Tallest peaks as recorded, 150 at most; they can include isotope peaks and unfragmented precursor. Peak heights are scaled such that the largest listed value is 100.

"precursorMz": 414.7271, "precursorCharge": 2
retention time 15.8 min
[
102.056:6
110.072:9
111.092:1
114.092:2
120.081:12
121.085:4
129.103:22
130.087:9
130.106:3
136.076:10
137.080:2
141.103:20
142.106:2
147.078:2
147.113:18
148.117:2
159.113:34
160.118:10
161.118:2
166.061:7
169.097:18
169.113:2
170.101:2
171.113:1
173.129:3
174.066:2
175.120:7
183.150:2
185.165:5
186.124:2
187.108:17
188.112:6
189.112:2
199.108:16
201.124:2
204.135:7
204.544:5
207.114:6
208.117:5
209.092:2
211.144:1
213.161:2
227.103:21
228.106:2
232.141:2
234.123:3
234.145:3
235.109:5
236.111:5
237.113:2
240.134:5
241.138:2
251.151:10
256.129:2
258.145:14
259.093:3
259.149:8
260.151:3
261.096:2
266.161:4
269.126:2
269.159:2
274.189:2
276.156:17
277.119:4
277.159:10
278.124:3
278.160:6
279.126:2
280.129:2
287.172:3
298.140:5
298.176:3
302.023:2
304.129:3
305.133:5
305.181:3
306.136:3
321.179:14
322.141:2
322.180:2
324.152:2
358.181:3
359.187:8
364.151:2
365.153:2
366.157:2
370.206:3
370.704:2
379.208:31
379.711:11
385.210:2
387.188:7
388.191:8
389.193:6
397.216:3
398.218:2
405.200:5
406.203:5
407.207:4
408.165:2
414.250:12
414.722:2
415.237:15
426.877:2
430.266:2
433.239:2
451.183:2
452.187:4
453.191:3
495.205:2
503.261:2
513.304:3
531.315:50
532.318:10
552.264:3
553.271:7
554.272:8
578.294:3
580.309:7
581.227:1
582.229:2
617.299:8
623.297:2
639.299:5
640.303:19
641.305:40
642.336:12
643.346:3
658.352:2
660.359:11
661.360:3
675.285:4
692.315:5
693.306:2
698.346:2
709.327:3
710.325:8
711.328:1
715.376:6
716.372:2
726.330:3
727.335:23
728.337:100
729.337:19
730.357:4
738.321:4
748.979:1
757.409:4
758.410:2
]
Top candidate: APEPISSK (99%)
Modifications: none; Formula: C36H61N9O13; Calculated mass: 827.4389 Da; Precursor mass error: +0.9 ppm; Backbone bonds with an ion: 6 of 7; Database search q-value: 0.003; Protein's organism: Homo sapiens
Peak annotations:
y5 531.315
y7++ 379.208
y1-H2O 129.103
a2 141.103
b2 169.097
y1 147.113
y3 321.179
y7++ isotope 379.711
y6 660.359
y5 isotope 532.318
y1-NH3 130.087
imm(E) 102.056
b3 298.140
y7 757.409
y5++ 266.161
y7-H2O++ 370.206
y2 234.145
y6 isotope 661.360
y5-H2O 513.304
internal PIS 298.176
y1-H2O isotope 130.106
y7 isotope 758.410
y1 isotope 148.117
a2 isotope 142.106
b2 isotope 170.101
internal PISS 385.210
y3 isotope 322.180
y7-H2O++ isotope 370.704

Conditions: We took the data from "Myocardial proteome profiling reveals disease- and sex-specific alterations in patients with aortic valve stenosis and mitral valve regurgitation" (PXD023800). Organism of origin: Homo sapiens. Left ventricular myocardial biopsies from patients with aortic valve stenosis, mitral valve regurgitation and healthy donor hearts were profiled by label-free proteomics to find disease- and sex-specific protein changes. Individual samples were measured on an Orbitrap Fusion, and a pooled reference peptide mix from all groups was measured on a Q Exactive HF-X. Experimental condition: run type: pooled QC; method: Q Exactive HF-X, label-free data-dependent acquisition, unfractionated. Proteins were cut into peptides with trypsin. The technique used to fragment the peptides was HCD.